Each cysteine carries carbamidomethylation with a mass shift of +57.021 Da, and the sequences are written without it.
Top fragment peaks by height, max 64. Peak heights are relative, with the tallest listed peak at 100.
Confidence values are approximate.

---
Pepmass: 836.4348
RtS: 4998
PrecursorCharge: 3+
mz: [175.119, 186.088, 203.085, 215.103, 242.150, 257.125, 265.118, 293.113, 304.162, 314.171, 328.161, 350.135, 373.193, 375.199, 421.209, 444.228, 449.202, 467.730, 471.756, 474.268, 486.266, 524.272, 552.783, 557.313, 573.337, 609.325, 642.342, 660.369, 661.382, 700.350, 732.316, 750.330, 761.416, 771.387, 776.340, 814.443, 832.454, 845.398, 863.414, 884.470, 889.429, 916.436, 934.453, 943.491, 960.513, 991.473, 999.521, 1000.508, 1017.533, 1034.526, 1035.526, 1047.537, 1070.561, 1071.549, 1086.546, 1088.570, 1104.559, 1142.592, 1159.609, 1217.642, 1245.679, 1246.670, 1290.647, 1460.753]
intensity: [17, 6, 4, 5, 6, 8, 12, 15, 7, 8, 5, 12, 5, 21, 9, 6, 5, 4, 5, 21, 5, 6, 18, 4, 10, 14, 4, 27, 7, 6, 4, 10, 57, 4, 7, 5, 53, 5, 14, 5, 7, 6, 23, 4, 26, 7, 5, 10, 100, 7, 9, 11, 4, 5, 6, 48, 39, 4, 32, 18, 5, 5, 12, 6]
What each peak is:
1017.533 → y10
761.416 → y7
832.454 → y8
1088.570 → y11
1104.559 → b11
1159.609 → y12
660.369 → y6
960.513 → y9
934.453 → b9
474.268 → y4
375.199 → y3
1217.642 → b12
175.119 → y1
293.113 → b2
863.414 → b8
1290.647 → y13
350.135 → b3
265.118 → a2
1047.537 → b10
1000.508 → y10-17
750.330 → b7
573.337 → y5
421.209 → a4
257.125 → internal AGQ
314.171 → internal EAI
661.382 → y6 iso1
304.162 → y2
1460.753 → y15
186.088 → internal GQ
1086.546 → b11-18
242.150 → internal AIG
916.436 → b9-18
814.443 → y8-18
449.202 → b4
1071.549 → y11-17
471.756 → y9-18(2+)
373.193 → internal GLMA
999.521 → y10-18
328.161 → internal AAGQ
845.398 → b8-18
1142.592 → y12-17
732.316 → b7-18
203.085 → internal MA
1070.561 → y11-18
943.491 → y9-17
Rank 1: YEGVTEAIAIGLMAAGQATSVVAER (firm)
Chemical formula: C108H179N29O37S; Precursor error: +3.5 ppm; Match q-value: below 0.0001; Source protein: Insecticidal toxin complex protein TccB (GPY51_13265, A0A6L9JTC1); Location: 1189-1213; Taxon: Photorhabdus laumondii; Neutral mass: 2506.283 Da

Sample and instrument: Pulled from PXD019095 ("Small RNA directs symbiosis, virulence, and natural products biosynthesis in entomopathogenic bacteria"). Biological source: Photorhabdus laumondii. The proteins were cleaved with trypsin. Data were collected on Q Exactive.